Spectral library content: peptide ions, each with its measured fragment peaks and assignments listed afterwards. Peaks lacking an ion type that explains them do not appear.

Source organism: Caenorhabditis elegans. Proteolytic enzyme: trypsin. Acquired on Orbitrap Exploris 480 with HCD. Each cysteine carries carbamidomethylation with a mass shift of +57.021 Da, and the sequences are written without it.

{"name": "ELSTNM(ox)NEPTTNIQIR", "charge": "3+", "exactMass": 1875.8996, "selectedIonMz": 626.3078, "productMz": [175.117, 215.137, 225.123, 243.132, 262.082, 288.201, 416.260, 471.773, 529.345, 643.389, 744.431, 845.470, 924.519, 935.382, 942.528], "ab": [14, 48, 14, 19, 14, 10, 15, 11, 15, 35, 30, 15, 22, 10, 100], "annotation": ["y1", "a2", "b2-H2O", "b2", "NM(ox) internal", "y2", "y3", "y8 2+", "y4", "y5", "y6", "y7", "y8-H2O", "b8", "y8"]}
Match probability: 99%

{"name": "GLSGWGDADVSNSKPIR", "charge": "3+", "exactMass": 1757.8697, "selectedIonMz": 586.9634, "productMz": [143.117, 159.091, 171.112, 175.118, 385.253, 450.766, 543.797, 600.384, 629.820, 722.857, 751.371, 794.885, 795.381, 801.457, 900.525, 1015.556, 1258.634], "ab": [100, 60, 28, 39, 30, 13, 22, 11, 67, 22, 22, 22, 28, 40, 22, 16, 16], "annotation": ["a2", "W immonium", "b2", "y1", "y3", "y8 2+", "y10 2+", "y5", "y12 2+", "y13 2+", "y14 2+", "y15 2+", "y15 2+ iso1", "y7", "y8", "y9", "y12"]}
Match probability: 99%

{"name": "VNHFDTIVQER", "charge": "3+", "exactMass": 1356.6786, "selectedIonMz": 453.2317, "productMz": [120.081, 158.092, 175.118, 287.137, 304.163, 414.207, 415.194, 432.218, 498.248, 531.286, 613.277, 696.307, 697.297, 714.314, 728.400, 809.390], "ab": [14, 7, 29, 8, 10, 8, 10, 65, 8, 100, 17, 18, 13, 42, 21, 9], "annotation": ["F immonium", "y1-NH3", "y1", "y2-NH3", "y2", "b7 2+", "y3-NH3", "y3", "b4", "y4", "b5", "b6-H2O", "b6-NH3", "b6", "y6-NH3", "b7-H2O"]}
Match probability: 99%

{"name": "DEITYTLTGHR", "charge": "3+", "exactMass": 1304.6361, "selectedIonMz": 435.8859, "productMz": [136.075, 175.118, 217.080, 245.075, 292.168, 342.692, 369.199, 465.742, 470.245, 474.744, 583.329, 684.373, 847.436, 948.490], "ab": [64, 62, 100, 75, 11, 11, 30, 15, 83, 14, 52, 92, 37, 23], "annotation": ["Y immonium", "y1", "a2", "b2", "y5 2+", "y6 2+", "y3", "y8-H2O 2+", "y4", "y8 2+", "y5", "y6", "y7", "y8"]}
Match probability: 99%

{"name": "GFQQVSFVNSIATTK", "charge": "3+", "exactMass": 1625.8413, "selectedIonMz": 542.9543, "productMz": [120.080, 129.102, 130.086, 147.112, 173.128, 177.101, 187.107, 201.123, 202.082, 205.097, 207.112, 235.107, 248.161, 257.124, 333.155, 349.207, 402.233, 420.243, 461.211, 533.329, 560.278, 620.358, 629.305, 702.878, 716.393, 717.383, 734.401, 776.375, 794.381, 816.448, 833.466, 980.528, 1067.566], "ab": [100, 12, 6, 13, 11, 48, 8, 7, 6, 11, 17, 11, 14, 14, 13, 21, 7, 42, 8, 18, 7, 32, 5, 6, 10, 18, 76, 9, 7, 9, 21, 5, 8], "annotation": ["F immonium", "y1-H2O", "y1-NH3", "y1", "SI-CO internal", "a2", "VS internal", "SI internal", "NS internal", "b2", "SF-CO internal", "SF internal", "y2", "QQ internal", "b3", "y3", "y4-H2O", "y4", "b4", "y5", "b5", "y6", "b6-H2O", "y13-H2O 2+", "y7-H2O", "y7-NH3", "y7", "b7-H2O", "b7", "y8-NH3", "y8", "y9", "y10"]}
Match probability: 99%